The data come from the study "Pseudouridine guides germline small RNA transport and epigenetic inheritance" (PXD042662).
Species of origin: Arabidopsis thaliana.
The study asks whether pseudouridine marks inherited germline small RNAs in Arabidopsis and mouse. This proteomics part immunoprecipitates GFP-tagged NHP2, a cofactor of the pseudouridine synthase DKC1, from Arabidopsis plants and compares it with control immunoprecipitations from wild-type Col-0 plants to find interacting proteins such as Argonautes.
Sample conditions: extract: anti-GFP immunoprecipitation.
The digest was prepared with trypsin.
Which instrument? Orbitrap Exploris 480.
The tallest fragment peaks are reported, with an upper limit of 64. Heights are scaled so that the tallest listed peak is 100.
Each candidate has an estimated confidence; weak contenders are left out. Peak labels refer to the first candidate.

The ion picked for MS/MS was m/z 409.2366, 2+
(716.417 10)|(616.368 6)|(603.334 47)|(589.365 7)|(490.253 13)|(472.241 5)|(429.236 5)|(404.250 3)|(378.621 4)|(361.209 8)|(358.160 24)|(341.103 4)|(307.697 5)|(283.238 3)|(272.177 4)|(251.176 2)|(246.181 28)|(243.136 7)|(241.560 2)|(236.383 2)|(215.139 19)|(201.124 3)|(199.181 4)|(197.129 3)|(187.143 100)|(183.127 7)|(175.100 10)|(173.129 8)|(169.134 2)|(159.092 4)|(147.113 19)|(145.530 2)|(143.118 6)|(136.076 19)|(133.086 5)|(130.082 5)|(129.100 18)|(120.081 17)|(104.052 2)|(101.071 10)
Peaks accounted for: y1 (147.11); y2 (246.18); y3 (361.21); y4 (490.25); y5 (603.33); y6 (716.42); b2 (215.14); y4-18 (472.24); b2-18 (197.13); a2 (187.14); internal-LE (243.14); internal-LED (358.16)
First choice: TLLEDVK (prob. 99%)
Monoisotopic mass: 816.4593 Da
Bond coverage: 6 of 6
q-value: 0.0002
Residues whose order the peaks leave open: none